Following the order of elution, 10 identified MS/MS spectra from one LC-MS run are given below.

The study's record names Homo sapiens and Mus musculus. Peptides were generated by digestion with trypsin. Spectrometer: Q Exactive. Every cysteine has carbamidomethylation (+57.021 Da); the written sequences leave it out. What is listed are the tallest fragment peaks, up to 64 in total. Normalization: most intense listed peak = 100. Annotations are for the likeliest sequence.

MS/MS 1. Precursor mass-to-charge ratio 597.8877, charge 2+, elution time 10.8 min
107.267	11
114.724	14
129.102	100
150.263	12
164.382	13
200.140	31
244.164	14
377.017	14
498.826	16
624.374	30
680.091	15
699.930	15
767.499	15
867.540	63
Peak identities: y2+ = 244.164 | y9+ = 867.540 | b2+ = 200.140 | b7+ = 624.374 | y1-H2O+ = 129.102
Top candidate: AKKPAGAAKKPK (probable, 90%)
PTMs: none
Mass error: +0.0 ppm

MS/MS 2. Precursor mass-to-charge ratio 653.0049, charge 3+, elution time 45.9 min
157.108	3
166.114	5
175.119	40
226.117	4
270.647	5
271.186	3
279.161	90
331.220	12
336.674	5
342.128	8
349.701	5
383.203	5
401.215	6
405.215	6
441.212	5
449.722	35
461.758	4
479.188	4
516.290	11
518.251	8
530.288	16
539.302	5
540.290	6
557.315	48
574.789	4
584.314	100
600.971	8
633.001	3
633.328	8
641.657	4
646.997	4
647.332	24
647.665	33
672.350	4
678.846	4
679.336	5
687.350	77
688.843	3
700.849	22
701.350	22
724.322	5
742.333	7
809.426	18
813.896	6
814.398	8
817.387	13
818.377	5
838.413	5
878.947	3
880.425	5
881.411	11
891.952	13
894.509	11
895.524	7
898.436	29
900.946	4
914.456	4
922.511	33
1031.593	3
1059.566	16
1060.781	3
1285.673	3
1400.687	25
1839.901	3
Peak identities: y1+ = 175.119 | y2+ = 331.220 | y2++ = 166.114 | y4+ = 557.315 | y4++ = 279.161 | y5++ = 336.674 | y7+ = 898.436 | y7++ = 449.722 | y8++ = 518.251 | y9++ = 574.789 | y11++ = 687.350 | b5+ = 584.314 | b7+ = 809.426 | b7++ = 405.215 | b8+ = 922.511 | b8++ = 461.758 | b9+ = 1059.566 | b9++ = 530.288 | b11+ = 1285.673 | b12+ = 1400.687 | b12++ = 700.849 | b14++ = 813.896 | b15++ = 891.952 | y1-H2O+ = 157.108 | y4-H2O+ = 539.302 | y4-NH3+ = 540.290 | y4-NH3++ = 270.647 | y7-H2O+ = 880.425 | y7-NH3+ = 881.411 | y7-NH3++ = 441.212 | a8+ = 894.509 | parent-H2O+++ = 646.997 | parent-NH3+++ = 647.332 | internal PQ = 226.117 | internal PED = 342.128 | internal PER = 383.203 | internal HPED = 479.188 | internal PEDPER = 724.322 | parent-NH3+++ iso1 = 647.665 | b12++ iso1 = 701.350 | b14++ iso1 = 814.398
Top candidate: LARQDPQLHPEDPERR (confident, 99%)
PTMs: none
Mass error: +0.2 ppm

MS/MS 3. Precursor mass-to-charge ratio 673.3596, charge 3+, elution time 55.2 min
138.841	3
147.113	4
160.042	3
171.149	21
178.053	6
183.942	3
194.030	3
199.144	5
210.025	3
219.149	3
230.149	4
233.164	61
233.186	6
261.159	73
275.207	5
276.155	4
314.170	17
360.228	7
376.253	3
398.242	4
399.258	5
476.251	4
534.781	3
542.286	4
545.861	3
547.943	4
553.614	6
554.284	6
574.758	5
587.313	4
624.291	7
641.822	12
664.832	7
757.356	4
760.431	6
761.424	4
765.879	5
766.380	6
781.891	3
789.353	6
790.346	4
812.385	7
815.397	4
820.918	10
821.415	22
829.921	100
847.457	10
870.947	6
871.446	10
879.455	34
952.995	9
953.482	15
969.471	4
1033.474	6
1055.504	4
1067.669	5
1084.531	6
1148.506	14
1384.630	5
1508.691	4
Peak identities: y1+ = 147.113 | y2+ = 275.207 | y3+ = 376.253 | y7+ = 760.431 | y8+ = 847.457 | y15++ = 829.921 | y15+++ = 553.614 | y16++ = 879.455 | y17++ = 952.995 | b2+ = 261.159 | b3+ = 360.228 | y5-NH3+ = 587.313 | y15-H2O++ = 820.918 | y15-NH3++ = 821.415 | y16-NH3++ = 870.947 | a2+ = 233.164 | internal TK = 230.149 | y16-NH3++ iso1 = 871.446
Top candidate: IFVPARNNMQSGVNNTKK (probable, 90%)
PTMs: none
Mass error: +2.1 ppm

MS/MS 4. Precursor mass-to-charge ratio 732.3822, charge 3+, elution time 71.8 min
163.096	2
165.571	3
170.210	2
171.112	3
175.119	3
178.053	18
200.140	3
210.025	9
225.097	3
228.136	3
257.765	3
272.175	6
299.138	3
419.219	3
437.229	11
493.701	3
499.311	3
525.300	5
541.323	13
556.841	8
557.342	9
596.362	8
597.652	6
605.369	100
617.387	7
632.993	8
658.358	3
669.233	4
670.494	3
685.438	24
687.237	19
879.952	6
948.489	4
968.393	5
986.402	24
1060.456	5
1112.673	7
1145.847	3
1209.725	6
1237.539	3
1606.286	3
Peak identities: y6+ = 685.438 | y10+ = 1112.673 | y10++ = 556.841 | y11+ = 1209.725 | y11++ = 605.369 | y16++ = 879.952 | y17++ = 948.489 | b3+ = 437.229 | b8+ = 986.402 | b8++ = 493.701 | y9-H2O++ = 499.311 | y11-H2O++ = 596.362 | b3-H2O+ = 419.219 | b8-H2O+ = 968.393 | a2+ = 272.175 | internal HS = 225.097 | internal PPTTK = 525.300 | y10++ iso1 = 557.342
Top candidate: WLHSMTDDPPTTKPLTARK (probable, 90%)
PTMs: none
Mass error: +2.0 ppm

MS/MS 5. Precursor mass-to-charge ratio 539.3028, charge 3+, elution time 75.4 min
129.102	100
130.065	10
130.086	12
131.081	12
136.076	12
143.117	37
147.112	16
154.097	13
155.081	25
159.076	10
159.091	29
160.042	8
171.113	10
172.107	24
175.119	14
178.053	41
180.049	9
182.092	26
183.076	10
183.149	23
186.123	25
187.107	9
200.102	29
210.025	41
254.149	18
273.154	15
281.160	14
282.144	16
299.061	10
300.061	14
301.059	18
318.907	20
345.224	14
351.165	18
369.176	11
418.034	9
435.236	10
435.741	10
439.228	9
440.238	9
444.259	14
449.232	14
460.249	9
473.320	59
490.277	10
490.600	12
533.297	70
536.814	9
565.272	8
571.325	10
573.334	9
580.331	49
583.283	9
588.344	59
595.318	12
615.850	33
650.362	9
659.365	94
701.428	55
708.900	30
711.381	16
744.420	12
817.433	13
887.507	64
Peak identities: y1+ = 147.112 | y4+ = 473.320 | y5+ = 588.344 | y6+ = 701.428 | y7+ = 887.507 | y7++ = 444.259 | y9++ = 536.814 | y10++ = 580.331 | y11++ = 615.850 | y12++ = 659.365 | y13++ = 708.900 | y14++ = 744.420 | b2+ = 200.102 | y1-H2O+ = 129.102 | y1-NH3+ = 130.086 | y7-NH3++ = 435.741 | y12-H2O++ = 650.362 | b2-H2O+ = 182.092 | b2-NH3+ = 183.076 | b3-H2O+ = 281.160 | b3-NH3+ = 282.144 | b4-NH3+ = 369.176 | b5-H2O+ = 439.228 | b7-H2O+ = 583.283 | b8-H2O+ = 711.381 | b9-H2O++ = 449.232 | a2+ = 172.107 | parent-H2O+++ = 533.297 | internal SA-CO = 131.081 | internal AV-CO = 143.117 | internal SA = 159.076 | internal AV = 171.113 | internal GK = 186.123 | internal VS = 187.107 | internal SGK = 273.154 | immonium W = 159.091
Top candidate: QAVSASGKWLDGIRK (confident, 99%)
PTMs: none
Mass error: +1.5 ppm

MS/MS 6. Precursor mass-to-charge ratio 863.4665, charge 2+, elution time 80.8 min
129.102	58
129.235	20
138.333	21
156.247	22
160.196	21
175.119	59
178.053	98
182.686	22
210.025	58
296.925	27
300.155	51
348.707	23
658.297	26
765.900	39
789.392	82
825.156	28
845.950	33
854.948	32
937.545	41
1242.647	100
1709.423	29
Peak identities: y1+ = 175.119 | y6+ = 789.392 | y10+ = 1242.647 | b3+ = 300.155 | parent-NH3++ = 854.948
Top candidate: IEGLAPKLDPEEMKR (probable, 90%)
PTMs: none
Mass error: +3.1 ppm

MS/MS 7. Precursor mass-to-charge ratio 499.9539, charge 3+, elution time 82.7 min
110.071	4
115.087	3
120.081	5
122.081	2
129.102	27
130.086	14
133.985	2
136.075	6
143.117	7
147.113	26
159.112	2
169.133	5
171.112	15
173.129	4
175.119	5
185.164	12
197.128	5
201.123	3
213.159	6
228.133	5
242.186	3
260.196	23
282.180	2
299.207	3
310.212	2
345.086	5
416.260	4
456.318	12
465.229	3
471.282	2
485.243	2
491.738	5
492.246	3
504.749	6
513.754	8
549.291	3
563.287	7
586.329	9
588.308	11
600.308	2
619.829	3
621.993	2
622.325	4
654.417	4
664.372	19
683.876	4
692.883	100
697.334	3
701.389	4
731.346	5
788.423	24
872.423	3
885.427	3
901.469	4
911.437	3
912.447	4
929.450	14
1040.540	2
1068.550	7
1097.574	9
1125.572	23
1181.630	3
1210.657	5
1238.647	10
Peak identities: y1+ = 147.113 | y2+ = 260.196 | y4+ = 456.318 | y6+ = 654.417 | y8++ = 471.282 | y10++ = 586.329 | y12++ = 664.372 | y13++ = 692.883 | b2+ = 171.112 | b3+ = 228.133 | b12+ = 1238.647 | b12++ = 619.829 | y1-H2O+ = 129.102 | y1-NH3+ = 130.086 | y2-H2O+ = 242.186 | y13-H2O++ = 683.876 | a2+ = 143.117 | a12+ = 1210.657 | internal PV-CO = 169.133 | internal VT-CO = 173.129 | internal PV = 197.128 | internal VT = 201.123 | internal PVI = 310.212
Top candidate: IGGVTERMPTPVIK (confident, 99%)
PTMs: none
Mass error: +0.9 ppm
Likely also present: VLSIGDGIAR [z=2] - y1+ = 175.119 | b2+ = 213.159 | y4+ = 416.260 | y6+ = 588.308 | y7+ = 701.389 | y8+ = 788.423

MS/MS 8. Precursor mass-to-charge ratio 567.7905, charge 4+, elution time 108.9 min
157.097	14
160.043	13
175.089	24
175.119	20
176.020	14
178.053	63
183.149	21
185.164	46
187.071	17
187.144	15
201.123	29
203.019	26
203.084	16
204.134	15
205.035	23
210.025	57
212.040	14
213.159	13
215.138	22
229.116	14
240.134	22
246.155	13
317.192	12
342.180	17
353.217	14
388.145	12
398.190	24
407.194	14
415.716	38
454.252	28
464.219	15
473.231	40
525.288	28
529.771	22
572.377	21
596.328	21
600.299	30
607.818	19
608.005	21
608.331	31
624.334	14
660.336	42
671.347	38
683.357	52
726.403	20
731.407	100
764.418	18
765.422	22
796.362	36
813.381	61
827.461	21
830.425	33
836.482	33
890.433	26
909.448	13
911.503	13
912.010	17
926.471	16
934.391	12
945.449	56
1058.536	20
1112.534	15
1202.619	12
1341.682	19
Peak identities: y2+ = 204.134 | y4+ = 464.219 | y6+ = 660.336 | y12+ = 1341.682 | y12++ = 671.347 | y15++ = 827.461 | y17++ = 911.503 | y17+++ = 608.005 | b2+ = 203.084 | y13-H2O++ = 726.403 | b9-H2O+ = 909.448 | a2+ = 175.089 | y17++ iso1 = 912.010
Top candidate: MAEDPAALKPPKMDIPVMEGK (probable, 90%)
PTMs: none
Mass error: -1.5 ppm
Likely also present: QSRPGTADLEGVIDFSAAHAAR [z=4] - y1+ = 175.119 | y2+ = 246.155 | y3+ = 317.192 | y4+ = 454.252 | y5+ = 525.288 | y6+ = 596.328 | y7+ = 683.357 | b8+ = 813.381 | y8+ = 830.425 | b9+ = 926.471 | y9+ = 945.449 | y10+ = 1058.536 | b11+ = 1112.534

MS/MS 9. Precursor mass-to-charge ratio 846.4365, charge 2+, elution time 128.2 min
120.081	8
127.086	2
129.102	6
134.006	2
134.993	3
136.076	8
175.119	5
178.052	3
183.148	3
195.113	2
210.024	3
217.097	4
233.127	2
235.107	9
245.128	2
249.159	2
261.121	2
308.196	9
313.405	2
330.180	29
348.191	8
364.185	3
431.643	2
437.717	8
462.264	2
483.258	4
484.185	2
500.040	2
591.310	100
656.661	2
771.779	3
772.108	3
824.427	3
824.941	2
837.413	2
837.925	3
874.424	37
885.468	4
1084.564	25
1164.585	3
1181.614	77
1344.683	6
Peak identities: y1+ = 175.119 | y4+ = 462.264 | y5+ = 591.310 | y8+ = 874.424 | y8++ = 437.717 | y10+ = 1084.564 | y11+ = 1181.614 | y12+ = 1344.683 | b2+ = 235.107 | b3+ = 348.191 | y11-NH3+ = 1164.585 | b2-H2O+ = 217.097 | b3-H2O+ = 330.180 | parent-NH3++ = 837.925 | internal PP = 195.113 | internal YP-CO = 233.127 | internal YP = 261.121 | internal PPI = 308.196 | internal SIY = 364.185 | immonium F = 120.081 | immonium Y = 136.076
Top candidate: FSIYPPIPGEESSLR (confident, 99%)
PTMs: none
Mass error: +1.1 ppm

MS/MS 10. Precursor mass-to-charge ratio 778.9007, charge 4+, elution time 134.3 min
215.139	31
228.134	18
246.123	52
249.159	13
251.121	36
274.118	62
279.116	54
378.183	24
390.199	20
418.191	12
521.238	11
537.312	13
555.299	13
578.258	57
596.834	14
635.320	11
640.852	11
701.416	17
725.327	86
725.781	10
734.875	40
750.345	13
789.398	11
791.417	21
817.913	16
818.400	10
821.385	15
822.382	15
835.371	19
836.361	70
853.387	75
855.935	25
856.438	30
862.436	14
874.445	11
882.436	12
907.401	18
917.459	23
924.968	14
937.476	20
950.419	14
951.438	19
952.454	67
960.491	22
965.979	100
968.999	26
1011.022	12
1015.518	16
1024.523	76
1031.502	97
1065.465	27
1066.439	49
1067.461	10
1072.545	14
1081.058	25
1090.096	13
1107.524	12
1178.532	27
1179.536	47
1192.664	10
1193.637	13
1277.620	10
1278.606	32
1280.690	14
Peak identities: y3+ = 390.199 | y4+ = 521.238 | y5+ = 578.258 | y6+ = 725.327 | y7+ = 853.387 | y8+ = 952.454 | b2+ = 215.139 | b17++ = 924.968 | b18++ = 960.491 | b19++ = 1024.523 | b20++ = 1081.058 | y7-H2O+ = 835.371 | y7-NH3+ = 836.361 | y7-H2O++ = 418.191 | b12-H2O+ = 1280.690 | b12-H2O++ = 640.852 | b19-H2O++ = 1015.518 | b20-NH3++ = 1072.545
Top candidate: ITTGAQDDLRKVTQSAYAQIVQFGMNEK (probable, 90%)
PTMs: none
Mass error: +2.5 ppm